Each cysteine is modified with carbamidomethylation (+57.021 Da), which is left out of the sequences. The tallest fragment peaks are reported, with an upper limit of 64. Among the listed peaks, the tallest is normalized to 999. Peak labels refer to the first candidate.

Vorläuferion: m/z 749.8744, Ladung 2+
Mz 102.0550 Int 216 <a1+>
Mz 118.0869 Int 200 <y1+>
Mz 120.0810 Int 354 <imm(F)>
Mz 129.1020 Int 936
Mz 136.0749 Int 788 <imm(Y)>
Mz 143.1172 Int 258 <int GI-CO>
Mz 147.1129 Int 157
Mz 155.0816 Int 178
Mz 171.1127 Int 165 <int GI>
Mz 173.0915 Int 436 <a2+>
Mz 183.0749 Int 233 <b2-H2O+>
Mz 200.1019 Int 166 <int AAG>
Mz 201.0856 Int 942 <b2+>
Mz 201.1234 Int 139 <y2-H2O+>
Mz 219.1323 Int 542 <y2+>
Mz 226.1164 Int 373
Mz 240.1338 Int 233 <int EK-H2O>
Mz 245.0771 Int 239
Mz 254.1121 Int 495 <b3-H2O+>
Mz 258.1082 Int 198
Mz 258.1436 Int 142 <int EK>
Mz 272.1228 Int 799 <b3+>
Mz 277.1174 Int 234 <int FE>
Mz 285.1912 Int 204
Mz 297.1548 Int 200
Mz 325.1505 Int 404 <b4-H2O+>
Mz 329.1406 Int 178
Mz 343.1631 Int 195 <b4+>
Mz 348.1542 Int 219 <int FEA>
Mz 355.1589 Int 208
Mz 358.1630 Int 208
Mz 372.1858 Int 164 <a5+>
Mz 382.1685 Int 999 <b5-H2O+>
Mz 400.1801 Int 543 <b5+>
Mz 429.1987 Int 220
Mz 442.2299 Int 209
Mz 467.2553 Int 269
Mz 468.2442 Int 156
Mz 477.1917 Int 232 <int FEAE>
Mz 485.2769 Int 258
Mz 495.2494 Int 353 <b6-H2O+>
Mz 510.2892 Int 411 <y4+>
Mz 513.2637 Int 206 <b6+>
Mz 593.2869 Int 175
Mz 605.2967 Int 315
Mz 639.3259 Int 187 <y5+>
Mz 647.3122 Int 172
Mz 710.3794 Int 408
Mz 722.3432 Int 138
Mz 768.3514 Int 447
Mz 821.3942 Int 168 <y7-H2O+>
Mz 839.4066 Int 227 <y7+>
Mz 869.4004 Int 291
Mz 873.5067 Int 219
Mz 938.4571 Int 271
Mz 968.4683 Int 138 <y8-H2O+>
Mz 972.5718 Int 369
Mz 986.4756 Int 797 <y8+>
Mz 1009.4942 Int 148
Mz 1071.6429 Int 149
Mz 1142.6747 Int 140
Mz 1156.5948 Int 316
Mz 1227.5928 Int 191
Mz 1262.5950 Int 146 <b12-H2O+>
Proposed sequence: EAAAGIFEAEKYTV (0.99)
Chemical formula: C68H103N15O23; Share of listed intensity explained: 60%; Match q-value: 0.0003; From protein: Probable acyl-CoA dehydrogenase (fadE, O32176); Taxon: Bacillus subtilis; Measured neutral mass: 1497.734 Da; Residues whose order the peaks leave open: E1-A2, E8-A9, K11-Y12

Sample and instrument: Biological source: Bacillus subtilis. Enzyme used for proteolysis: trypsin. The mass spectrometer was Q Exactive.